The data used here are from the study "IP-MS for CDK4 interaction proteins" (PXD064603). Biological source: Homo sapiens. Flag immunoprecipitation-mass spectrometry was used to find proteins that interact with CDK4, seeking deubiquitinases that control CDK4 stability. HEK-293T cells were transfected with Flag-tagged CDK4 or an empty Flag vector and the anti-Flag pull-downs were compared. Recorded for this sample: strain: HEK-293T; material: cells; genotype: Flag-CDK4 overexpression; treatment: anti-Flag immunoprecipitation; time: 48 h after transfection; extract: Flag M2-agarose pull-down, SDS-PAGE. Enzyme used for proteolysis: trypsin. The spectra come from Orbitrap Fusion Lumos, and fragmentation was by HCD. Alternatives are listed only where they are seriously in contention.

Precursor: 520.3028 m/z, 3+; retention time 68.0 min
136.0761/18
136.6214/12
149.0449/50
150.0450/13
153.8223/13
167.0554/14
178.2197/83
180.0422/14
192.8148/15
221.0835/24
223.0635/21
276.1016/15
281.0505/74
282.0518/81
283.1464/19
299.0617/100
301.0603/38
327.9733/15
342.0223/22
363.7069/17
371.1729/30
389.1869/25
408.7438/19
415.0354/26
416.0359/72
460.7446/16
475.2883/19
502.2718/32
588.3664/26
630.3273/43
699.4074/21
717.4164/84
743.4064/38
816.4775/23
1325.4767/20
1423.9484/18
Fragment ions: 717.4164: y6+ | 630.3273: b5+ | 743.4064: b6+ | 502.2718: b4+ | 371.1729: b3-H2O+ | 588.3664: y5+ | 389.1869: b3+ | 816.4775: y7+ | 699.4074: y6-H2O+ | 475.2883: y4+ | 408.7438: y7++ | 276.1016: b2+
Best match: [Carbamidomethyl]-MSLLQLVEILQSK (low) / M[Carbamidomethyl]SLLQLVEILQSK (very low)
The site of the modification is ambiguous.
Neutral mass: 1557.887 Da